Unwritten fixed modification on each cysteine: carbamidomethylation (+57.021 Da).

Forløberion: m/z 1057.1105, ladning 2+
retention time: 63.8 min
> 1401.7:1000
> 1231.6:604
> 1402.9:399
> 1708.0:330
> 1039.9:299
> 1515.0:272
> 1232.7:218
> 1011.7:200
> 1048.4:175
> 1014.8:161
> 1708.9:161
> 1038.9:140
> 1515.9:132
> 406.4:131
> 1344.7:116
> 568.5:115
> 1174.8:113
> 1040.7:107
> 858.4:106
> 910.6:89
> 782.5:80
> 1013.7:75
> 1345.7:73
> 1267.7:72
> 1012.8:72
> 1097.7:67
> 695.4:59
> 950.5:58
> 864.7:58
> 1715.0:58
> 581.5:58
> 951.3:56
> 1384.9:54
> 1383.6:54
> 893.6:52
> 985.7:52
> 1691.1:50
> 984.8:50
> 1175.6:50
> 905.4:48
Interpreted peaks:
406.4	y4
568.5	y5
782.5	y7
910.6	y8
1011.7	y9
1174.8	y10
1231.6	y11
1344.7	y12
1401.7	y13
1515.0	y14
1715.0	y16
858.4	y16++
950.5	y18++
1708.0	b16
1384.9	y13-NH3
581.5	b6-H2O
695.4	b7-NH3
864.7	b9-H2O
1691.1	b16-NH3
1048.4	p-H2O++
1012.8	y9 iso1
1232.7	y11 iso1
1345.7	y12 iso1
1515.9	y14 iso1
1708.9	b16 iso1
Ranking:
* VNNASLIGLGYTQTLR[+6.0201]PGVK[+6.0201] (99%)
Mods: a heavy SILAC label on R16 and a heavy SILAC label on K20
Monoisotopic mass: 2112.2094 Da
Mass error: -1.4 ppm
Bonds covered: 12 of 19
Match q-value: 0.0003
From protein: Non-selective voltage-gated ion channel VDAC3 (Vdac3, Q60931)
Organism: Mus musculus
Residues whose order the peaks leave open: V1-N2, N3-A4, S5-L6, T14-L15, P17-K20

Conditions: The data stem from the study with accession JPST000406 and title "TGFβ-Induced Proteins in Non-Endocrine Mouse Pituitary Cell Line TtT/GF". Sample from Mus musculus. Experimental condition: strain: TtT/GF; material: cultured cells; silac mix: vehicle (light) and TGFβ (heavy); fraction: fraction 24. Proteins were digested with trypsin. Instrument for these spectra: LTQ Orbitrap. Fragment tolerance: 0.5 m/z.